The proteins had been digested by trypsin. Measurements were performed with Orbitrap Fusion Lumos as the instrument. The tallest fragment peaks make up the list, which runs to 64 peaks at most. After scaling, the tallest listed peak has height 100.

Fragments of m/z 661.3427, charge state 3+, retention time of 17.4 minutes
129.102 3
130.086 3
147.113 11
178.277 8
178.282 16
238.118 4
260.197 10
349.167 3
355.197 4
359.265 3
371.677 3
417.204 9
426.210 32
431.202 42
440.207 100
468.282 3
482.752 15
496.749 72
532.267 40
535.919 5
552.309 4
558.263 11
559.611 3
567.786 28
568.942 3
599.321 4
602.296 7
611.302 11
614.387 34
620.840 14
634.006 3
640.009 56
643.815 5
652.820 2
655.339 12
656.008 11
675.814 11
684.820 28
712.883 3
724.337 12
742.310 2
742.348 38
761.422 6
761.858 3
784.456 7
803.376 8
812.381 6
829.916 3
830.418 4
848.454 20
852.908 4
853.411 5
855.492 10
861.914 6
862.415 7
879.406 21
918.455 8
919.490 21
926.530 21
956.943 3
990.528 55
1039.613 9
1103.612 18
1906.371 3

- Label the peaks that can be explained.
  147.113 is y1+; 260.197 is y2+; 359.265 is y3+; 614.387 is y6+; 761.422 is y7+; 848.454 is y8+; 919.490 is y9+; 990.528 is y10+; 1103.612 is y11+; 552.309 is y11++; 620.840 is y12++; 712.883 is y14++; 599.321 is y17+++; 558.263 is b5+; 742.348 is b7+; 371.677 is b7++; 879.406 is b8+; 440.207 is b8++; 496.749 is b9++; 532.267 is b10++; 567.786 is b11++; 611.302 is b12++; 684.820 is b13++; 761.858 is b15++; 812.381 is b16++; 861.914 is b17++; 918.455 is b18++; 129.102 is y1-H2O+; 130.086 is y1-NH3+; 784.456 is y8-CH4SO+; 855.492 is y9-CH4SO+; 926.530 is y10-CH4SO+; 1039.613 is y11-CH4SO+; 426.210 is b4-H2O+; 724.337 is b7-H2O+; 431.202 is b8-H2O++; 602.296 is b12-H2O++; 675.814 is b13-H2O++; 803.376 is b16-H2O++; 852.908 is b17-H2O++; 640.009 is prec-CH4SO+++; 655.339 is prec-H2O+++; 355.197 is int PGTV; 468.282 is int PGTVI; 853.411 is b17-H2O++ M+1; 862.415 is b17++ M+1

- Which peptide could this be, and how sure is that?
  ADRTNPSHIAASM(ox)PGTVIK
P(correct): 0.99
Runners-up: none close